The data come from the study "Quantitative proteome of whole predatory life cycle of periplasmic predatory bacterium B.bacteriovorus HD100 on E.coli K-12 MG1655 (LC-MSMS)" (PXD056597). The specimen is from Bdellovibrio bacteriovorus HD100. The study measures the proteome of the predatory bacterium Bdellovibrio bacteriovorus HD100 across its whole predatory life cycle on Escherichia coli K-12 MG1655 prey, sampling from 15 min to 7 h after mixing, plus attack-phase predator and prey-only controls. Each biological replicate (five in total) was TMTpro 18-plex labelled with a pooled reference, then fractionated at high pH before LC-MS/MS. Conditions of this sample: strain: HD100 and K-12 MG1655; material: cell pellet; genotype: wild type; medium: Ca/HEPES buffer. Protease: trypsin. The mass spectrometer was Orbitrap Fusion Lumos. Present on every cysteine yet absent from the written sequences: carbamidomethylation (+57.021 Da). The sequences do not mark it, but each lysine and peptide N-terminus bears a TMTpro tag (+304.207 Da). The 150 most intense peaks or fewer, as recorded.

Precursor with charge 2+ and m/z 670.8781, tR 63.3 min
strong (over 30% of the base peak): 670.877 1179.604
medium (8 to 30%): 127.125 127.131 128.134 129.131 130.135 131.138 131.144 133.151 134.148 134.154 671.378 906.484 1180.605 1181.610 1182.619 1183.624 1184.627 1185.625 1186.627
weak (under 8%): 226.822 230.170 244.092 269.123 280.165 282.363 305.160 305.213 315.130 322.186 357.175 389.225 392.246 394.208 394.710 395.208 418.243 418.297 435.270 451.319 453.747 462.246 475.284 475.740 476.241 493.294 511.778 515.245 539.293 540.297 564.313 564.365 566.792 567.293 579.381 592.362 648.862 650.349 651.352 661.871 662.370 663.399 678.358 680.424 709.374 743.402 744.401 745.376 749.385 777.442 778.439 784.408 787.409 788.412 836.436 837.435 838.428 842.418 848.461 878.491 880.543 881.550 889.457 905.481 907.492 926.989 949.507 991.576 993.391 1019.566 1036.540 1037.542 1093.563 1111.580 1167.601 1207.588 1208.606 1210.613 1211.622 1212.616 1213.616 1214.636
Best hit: STVANEIFR
How sure: 99%
Other candidates: none found
Mass error: -0.3 ppm | Cleavages seen: 7 of 8 | Taxon: Bdellovibrio bacteriovorus | Observed mass: 1339.742 Da | Residues whose order the peaks leave open: F8-R9
Annotated peaks:
* 127.125 = reporter
* 127.131 = reporter
* 128.134 = reporter
* 129.131 = reporter
* 130.135 = reporter
* 131.138 = reporter
* 131.144 = reporter
* 133.151 = reporter
* 134.148 = reporter
* 134.154 = reporter
* 305.160 = y2-NH3
* 305.213 = cleaved tag
* 315.130 = ANE internal
* 322.186 = y2
* 357.175 = NEI internal
* 392.246 = b1
* 418.243 = y3-NH3
* 435.270 = y3
* 475.284 = b2-H2O
* 493.294 = b2
* 564.313 = y4
* 564.365 = a3
* 592.362 = b3
* 661.871 = precursor-H2O^2+
* 662.370 = precursor-H2O^2+ isotope
* 663.399 = b4
* 670.877 = precursor^2+
* 671.378 = precursor^2+ isotope
* 678.358 = y5
* 777.442 = b5
* 778.439 = b5 isotope
* 848.461 = y7
* 878.491 = a6
* 889.457 = b6-NH3
* 906.484 = b6
* 907.492 = b6 isotope
* 949.507 = y8
* 991.576 = a7
* 1019.566 = b7